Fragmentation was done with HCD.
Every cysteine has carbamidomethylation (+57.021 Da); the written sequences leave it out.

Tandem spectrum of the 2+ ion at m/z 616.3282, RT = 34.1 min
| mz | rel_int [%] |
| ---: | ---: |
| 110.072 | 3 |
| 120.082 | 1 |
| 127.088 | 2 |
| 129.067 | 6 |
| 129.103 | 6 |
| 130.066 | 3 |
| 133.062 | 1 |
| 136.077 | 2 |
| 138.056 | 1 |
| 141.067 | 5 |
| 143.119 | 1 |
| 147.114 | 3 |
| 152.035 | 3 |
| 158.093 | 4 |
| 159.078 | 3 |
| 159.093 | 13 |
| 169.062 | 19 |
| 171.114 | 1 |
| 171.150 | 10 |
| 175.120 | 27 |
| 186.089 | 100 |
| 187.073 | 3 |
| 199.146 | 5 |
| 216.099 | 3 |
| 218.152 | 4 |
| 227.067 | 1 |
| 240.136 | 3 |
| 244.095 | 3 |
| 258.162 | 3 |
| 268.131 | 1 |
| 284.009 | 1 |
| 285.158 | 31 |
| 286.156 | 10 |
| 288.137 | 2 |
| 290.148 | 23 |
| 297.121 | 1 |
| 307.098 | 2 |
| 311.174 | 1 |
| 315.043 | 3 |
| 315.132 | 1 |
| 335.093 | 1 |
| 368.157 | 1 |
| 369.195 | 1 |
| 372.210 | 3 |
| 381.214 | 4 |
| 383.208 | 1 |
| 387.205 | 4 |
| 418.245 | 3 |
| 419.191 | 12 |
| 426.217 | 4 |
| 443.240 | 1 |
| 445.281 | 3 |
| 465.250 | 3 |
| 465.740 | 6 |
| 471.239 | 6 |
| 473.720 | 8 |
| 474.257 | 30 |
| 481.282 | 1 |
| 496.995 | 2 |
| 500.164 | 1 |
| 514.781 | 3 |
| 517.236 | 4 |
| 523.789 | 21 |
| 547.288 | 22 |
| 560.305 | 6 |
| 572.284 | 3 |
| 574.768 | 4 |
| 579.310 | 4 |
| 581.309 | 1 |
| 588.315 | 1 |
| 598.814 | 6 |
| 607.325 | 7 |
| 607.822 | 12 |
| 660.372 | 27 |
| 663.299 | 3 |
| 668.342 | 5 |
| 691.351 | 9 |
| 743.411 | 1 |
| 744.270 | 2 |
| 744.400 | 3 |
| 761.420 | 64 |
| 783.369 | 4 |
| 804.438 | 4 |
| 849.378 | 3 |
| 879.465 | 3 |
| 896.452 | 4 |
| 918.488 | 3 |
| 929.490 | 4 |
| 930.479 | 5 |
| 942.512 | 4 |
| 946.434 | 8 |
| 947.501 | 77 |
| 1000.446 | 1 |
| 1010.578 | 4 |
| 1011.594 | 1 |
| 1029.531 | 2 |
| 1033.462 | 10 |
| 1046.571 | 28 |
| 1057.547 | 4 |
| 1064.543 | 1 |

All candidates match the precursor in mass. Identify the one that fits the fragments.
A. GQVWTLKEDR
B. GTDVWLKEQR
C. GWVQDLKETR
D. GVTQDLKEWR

Selected: A, GQVWTLKEDR.

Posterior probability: 99%
Peak assignments:
ion	m/z
y1	175.120
y2	290.148
y3	419.191
y4	547.288
y5	660.372
y6	761.420
y6++	381.214
y7	947.501
y7++	474.257
y8	1046.571
y8++	523.789
b2	186.089
b3	285.158
b4	471.239
b5	572.284
b8	942.512
b9	1057.547
y6-H2O	743.411
y6-NH3	744.400
y6-H2O++	372.210
y7-H2O	929.490
y7-NH3	930.479
y7-H2O++	465.250
y7-NH3++	465.740
y8-H2O++	514.781
y9-NH3++	579.310
b2-NH3	169.062
b3-NH3	268.131
b6-NH3	668.342
a2	158.093
a4	443.240
precursor-H2O++	607.325
precursor-NH3++	607.822
int VW-CO	258.162
int VW	286.156
int WT	288.137
int VWT-H2O	369.195
int VWT	387.205
imm. W	159.093